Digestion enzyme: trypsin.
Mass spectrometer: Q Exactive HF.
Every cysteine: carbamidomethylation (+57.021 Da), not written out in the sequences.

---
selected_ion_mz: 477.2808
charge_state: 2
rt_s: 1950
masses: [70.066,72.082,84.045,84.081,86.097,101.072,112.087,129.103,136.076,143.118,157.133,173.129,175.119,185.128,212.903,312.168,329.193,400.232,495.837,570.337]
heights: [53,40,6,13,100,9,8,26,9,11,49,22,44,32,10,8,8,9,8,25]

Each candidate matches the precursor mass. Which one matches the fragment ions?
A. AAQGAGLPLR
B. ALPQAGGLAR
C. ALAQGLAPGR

(C)

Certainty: 99%
Fragment annotation:
mz,ion
70.066,imm. P
84.045,imm. Q-NH3
86.097,imm. L/I
101.072,imm. Q
112.087,imm. R-NH3
157.133,a2
175.119,y1
185.128,b2
312.168,y3-NH3
329.193,y3
400.232,y4
570.337,y6